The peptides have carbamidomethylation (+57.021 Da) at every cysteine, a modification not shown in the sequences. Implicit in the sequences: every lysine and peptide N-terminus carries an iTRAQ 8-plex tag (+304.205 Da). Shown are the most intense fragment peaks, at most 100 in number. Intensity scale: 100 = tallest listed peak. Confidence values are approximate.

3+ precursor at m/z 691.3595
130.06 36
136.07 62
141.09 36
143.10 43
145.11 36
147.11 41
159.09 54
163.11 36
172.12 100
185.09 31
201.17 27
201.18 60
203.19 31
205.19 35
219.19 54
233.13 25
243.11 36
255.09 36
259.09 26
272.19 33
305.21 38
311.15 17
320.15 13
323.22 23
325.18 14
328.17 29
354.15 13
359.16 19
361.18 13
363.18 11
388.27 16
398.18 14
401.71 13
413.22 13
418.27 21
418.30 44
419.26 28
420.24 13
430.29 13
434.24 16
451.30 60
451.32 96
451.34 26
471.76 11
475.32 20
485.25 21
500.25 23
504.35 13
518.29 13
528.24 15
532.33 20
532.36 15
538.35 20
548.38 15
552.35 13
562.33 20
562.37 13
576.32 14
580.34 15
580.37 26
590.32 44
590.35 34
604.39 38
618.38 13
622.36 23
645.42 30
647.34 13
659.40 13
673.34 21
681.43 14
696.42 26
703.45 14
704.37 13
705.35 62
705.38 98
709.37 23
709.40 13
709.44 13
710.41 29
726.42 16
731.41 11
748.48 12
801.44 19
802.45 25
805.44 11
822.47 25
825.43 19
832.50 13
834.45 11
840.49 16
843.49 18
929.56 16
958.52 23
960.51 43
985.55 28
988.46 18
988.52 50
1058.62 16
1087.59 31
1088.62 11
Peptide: LGDDPWVYLEEK
Confidence: 99%
Chemical formula: C82[13C]14H146N20[15N]2O28 | Share of listed intensity explained: 24% | Order not shown by the fragments: Y8-L9
Interpreted peaks:
705.38	b_4
451.32	y_1
136.07	Imm-Y
159.09	Imm-W
988.52	b_6
418.30	b_1
960.51	a_6
590.35	b_3
1087.59	b_7
985.55	y_5
580.37	y_2
802.45	b_5
475.32	b_2
709.40	y_3
562.37	a_3
805.44	y_4-17

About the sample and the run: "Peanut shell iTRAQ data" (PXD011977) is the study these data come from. Derived from Arachis hypogaea. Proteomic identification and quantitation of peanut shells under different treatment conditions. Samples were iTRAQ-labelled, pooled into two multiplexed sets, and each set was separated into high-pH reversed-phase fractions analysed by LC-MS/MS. Experimental condition: run type: fraction series; material: shell; extract: high-pH reversed-phase peptide fraction; itraq channels: mixed treatment conditions. Enzyme used for proteolysis: trypsin. The measurements were made on TripleTOF 5600.